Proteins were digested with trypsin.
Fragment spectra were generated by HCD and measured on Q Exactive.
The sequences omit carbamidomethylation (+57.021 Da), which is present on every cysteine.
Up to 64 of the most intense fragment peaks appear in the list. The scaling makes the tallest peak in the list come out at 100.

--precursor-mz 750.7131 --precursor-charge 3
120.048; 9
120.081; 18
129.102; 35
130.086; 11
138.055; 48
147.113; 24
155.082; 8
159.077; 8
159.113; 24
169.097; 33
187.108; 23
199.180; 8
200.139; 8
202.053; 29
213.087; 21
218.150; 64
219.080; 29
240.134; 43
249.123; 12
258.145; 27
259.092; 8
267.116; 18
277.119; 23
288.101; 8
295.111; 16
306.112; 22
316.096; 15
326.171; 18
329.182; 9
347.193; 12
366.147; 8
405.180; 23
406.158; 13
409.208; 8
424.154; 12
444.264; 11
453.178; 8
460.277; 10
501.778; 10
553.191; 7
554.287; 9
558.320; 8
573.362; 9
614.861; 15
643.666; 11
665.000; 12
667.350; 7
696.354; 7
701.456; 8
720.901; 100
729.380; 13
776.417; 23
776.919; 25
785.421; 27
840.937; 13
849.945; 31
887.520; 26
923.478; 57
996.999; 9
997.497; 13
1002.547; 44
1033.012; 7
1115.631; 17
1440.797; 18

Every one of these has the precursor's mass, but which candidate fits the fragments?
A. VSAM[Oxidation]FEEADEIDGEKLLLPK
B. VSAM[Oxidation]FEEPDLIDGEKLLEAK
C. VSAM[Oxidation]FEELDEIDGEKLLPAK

Answer: B

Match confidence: confident
Peak identities:
147.113  y1
218.150  y2
347.193  y3
460.277  y4
573.362  y5
701.456  y6
887.520  y8
444.264  y8 2+
1002.547  y9
501.778  y9 2+
1115.631  y10
558.320  y10 2+
614.861  y11 2+
1440.797  y13
720.901  y13 2+
785.421  y14 2+
849.945  y15 2+
923.478  y16 2+
996.999  y17 2+
665.000  y17 3+
187.108  b2
258.145  b3
405.180  b4
129.102  y1-H2O
130.086  y1-NH3
200.139  y2-H2O
329.182  y3-H2O
776.417  y14-H2O 2+
840.937  y15-H2O 2+
169.097  b2-H2O
240.134  b3-H2O
159.113  a2
729.380  precursor-CH4SO 3+
159.077  internal SA
213.087  internal PD
219.080  internal AM[Oxidation]
249.123  internal FE-CO
259.092  internal EE
267.116  internal M[Oxidation]F-CO
277.119  internal FE
288.101  internal SAM[Oxidation]-H2O
295.111  internal M[Oxidation]F
306.112  internal SAM[Oxidation]
326.171  internal PDL
366.147  internal AM[Oxidation]F
406.158  internal FEE
424.154  internal M[Oxidation]FE
453.178  internal SAM[Oxidation]F
120.081  Imm-F
776.919  y14-H2O 2+ M+1
997.497  y17 2+ M+1